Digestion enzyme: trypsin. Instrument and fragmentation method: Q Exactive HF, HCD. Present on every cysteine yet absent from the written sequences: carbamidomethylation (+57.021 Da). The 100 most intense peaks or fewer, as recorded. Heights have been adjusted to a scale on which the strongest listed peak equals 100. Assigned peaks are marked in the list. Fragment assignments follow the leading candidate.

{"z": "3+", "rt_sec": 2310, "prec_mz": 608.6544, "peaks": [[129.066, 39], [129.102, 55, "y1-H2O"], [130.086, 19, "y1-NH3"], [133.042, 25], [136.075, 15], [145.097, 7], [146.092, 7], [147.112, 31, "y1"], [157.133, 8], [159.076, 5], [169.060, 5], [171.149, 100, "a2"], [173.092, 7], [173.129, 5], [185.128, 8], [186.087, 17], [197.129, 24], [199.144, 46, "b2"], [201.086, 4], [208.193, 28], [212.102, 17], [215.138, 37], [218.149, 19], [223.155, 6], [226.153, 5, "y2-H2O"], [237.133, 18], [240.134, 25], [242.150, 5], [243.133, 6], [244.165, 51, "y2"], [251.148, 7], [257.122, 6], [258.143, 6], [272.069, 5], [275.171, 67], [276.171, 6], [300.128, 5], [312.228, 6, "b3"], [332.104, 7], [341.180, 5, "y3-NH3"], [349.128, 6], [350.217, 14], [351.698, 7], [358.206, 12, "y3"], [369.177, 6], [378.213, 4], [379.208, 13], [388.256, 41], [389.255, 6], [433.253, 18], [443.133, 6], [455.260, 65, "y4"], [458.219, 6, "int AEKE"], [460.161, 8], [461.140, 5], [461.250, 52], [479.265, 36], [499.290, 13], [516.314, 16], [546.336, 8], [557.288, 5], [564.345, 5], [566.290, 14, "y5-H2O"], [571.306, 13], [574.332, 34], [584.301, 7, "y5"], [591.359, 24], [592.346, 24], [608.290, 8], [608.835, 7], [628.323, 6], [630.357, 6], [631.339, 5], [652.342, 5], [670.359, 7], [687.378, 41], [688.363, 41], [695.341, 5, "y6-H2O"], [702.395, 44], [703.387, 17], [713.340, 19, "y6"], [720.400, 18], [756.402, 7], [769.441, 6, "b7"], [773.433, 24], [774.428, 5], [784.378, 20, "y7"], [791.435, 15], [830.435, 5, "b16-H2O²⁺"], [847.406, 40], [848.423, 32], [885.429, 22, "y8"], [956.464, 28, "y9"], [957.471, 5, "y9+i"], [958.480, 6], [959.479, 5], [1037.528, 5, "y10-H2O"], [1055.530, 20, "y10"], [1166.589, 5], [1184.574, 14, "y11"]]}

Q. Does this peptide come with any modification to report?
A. Negative.

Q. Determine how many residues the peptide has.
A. The peptide is 17 residues long.

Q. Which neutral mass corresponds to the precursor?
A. M = (m/z − 1.00728) × 3 = 1822.941 Da.

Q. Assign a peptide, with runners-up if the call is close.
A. VVIAEKEVATAEEPNPK (prob. 0.90)

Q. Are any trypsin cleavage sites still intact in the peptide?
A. The enzyme failed to cut after K6, giving a count of 1.

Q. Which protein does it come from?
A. Nucleosome assembly protein 1 like 4 (NAP1L4, A0ABI7W9H2), residues 141 to 157.

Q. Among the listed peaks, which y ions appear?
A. y1, y2, y3, y4, y5, y6, y7, y8, y9, y10 and y11.

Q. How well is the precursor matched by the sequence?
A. The error is -14.4 ppm, given a calculated m/z of 608.6632.